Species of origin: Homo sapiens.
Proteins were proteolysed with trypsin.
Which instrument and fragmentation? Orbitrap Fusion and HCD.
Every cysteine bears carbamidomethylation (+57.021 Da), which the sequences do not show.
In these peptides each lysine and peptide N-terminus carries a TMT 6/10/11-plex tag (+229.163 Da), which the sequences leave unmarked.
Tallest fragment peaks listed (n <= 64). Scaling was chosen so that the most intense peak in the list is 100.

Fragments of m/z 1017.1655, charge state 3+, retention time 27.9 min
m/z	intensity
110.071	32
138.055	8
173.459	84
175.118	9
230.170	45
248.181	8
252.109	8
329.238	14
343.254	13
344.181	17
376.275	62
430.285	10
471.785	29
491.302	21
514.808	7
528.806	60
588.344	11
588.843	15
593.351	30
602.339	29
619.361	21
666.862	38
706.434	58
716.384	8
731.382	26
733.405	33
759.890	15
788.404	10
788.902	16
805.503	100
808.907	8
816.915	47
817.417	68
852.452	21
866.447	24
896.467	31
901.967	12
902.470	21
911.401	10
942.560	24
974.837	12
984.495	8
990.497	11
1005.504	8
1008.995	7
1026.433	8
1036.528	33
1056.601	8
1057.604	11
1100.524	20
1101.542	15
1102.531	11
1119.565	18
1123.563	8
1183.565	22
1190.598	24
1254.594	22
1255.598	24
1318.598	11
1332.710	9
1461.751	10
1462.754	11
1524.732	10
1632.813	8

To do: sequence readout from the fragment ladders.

A neutral mass of 3048.475 Da follows from the precursor at m/z 1017.1655 with charge 3+.

Series: y; read from: C-terminus; start: water plus a proton (19.018):
y1 376.275: +357.257 = K(+229.16)
y2 491.302: +115.027 = D
y3 619.361: +128.059 = Q
y4 733.405: +114.044 = N
y5 896.467: +163.062 = Y
y7 1100.524: +204.057 = a gap that could be G + M(+15.99)
y9 1318.598: +218.074 = a gap that could be A + M(+15.99), or M + S
From the final y ion to the whole peptide (MH+): 1730.88 = a gap, left open

b-ion series, N-terminus onward, starting at 1.007 (a proton):
b1 329.238: +328.231 = V with the terminal +229.16
b2 430.285: +101.047 = T
b3 593.351: +163.066 = Y
b4 706.434: +113.083 = L/I
b5 805.503: +99.069 = V
b6 942.560: +137.057 = H
b7 1056.601: +114.041 = N
b9 1332.710: +276.109 = a gap that could be E + F
b10 1461.751: +129.041 = E
b 1632.813: +171.062 = a gap that could be G + N

b 1632.813 plus y 1318.598 differs from the neutral mass plus two protons by 99.08 = V

Sequence with mass gaps: VTYLVHN(276.109 Da)E(171.062 Da)V(218.074 Da)(204.057 Da)YNQDK. I and L are not distinguished.

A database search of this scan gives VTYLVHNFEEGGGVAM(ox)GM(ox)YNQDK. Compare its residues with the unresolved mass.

The gap of 276.109 is FE, calculated 276.111.
The gap of 171.062 is GGG, calculated 171.064.
The gap of 218.074 is AM(ox), calculated 218.073.
The gap of 204.057 is GM(ox), calculated 204.057.
Its calculated mass is 3048.473 Da, and the precursor gives 3048.475.

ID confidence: confident
Peak annotations: H immonium 110.07, tag ion 230.17, internal-HN 252.11, b1 329.24, y1 376.28, b2 430.29, b6^2 471.79, y2 491.30, b7^2 528.81, b3 593.35, b8^2 602.34, y3 619.36, b9^2 666.86, b4 706.43, y4-NH3 716.38, b10^2 731.38, y4 733.41, b11^2 759.89, b12^2 788.40, b12^2 isotope 788.90, b5 805.50, b13^2 816.92, b13^2 isotope 817.42, b14^2 866.45, y5 896.47, b15^2 901.97, b15^2 isotope 902.47, b6 942.56, y7-CH4SO 1036.53, b7 1056.60, y7 1100.52, y8-CH4SO 1183.57, y9-CH4SO 1254.59, y9-CH4SO isotope 1255.60, y9 1318.60, b9 1332.71, b10 1461.75, b10 isotope 1462.75, y13-CH4SO 1524.73, b13 1632.81